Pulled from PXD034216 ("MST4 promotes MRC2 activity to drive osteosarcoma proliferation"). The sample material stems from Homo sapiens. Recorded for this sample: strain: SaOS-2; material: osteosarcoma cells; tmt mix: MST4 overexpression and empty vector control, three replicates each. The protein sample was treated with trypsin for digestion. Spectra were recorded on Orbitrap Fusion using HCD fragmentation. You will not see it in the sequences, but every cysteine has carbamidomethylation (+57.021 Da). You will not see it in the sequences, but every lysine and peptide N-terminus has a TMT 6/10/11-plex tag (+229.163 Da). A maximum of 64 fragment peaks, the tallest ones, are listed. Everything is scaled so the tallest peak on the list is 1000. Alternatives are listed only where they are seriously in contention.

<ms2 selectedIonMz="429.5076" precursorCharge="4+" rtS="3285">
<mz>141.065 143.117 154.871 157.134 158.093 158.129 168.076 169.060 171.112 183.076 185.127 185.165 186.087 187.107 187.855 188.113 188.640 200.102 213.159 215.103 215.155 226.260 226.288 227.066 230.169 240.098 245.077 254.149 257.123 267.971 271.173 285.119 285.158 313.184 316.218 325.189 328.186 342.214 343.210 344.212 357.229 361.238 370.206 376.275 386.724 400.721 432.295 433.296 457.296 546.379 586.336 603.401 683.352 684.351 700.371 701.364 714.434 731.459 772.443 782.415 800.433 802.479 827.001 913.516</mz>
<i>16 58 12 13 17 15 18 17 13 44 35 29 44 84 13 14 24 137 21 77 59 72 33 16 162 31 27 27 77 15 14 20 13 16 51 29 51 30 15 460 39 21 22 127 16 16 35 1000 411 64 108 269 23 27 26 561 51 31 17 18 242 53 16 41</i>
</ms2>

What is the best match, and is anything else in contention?
NIEDVIAQGIGK [near certain, 99%]

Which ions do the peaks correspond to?
143.117 (internal GI-CO), 157.134 (internal IA-CO), 158.093 (internal QG-CO), 171.112 (internal GI), 185.127 (internal IA), 185.165 (internal VI-CO), 186.087 (internal QG), 187.107 (internal DV-CO), 188.113 (internal DV-CO isotope), 188.640 (y1 2+), 200.102 (internal AQ), 213.159 (internal VI), 215.103 (internal DV), 227.066 (internal ED-H2O), 230.169 (tag ion), 245.077 (internal ED), 257.123 (internal AQG), 313.184 (internal IAQ), 316.218 (a1), 328.186 (internal DVI), 344.212 (b1), 370.206 (internal IAQG), 376.275 (y1), 433.296 (y2), 457.296 (b2), 546.379 (y3), 586.336 (b3), 603.401 (y4), 683.352 (b4-H2O), 701.364 (b4), 714.434 (y5-NH3), 731.459 (y5), 772.443 (a5), 782.415 (b5-H2O), 800.433 (b5), 913.516 (b6)

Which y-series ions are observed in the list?
y1, y2, y3, y4 and y5.

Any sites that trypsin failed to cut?
Missed sites: 0.

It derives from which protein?
Large ribosomal subunit protein P2 (RPLP2, P05387), residues 50 to 61.

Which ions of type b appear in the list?
b1, b2, b3, b4, b5 and b6.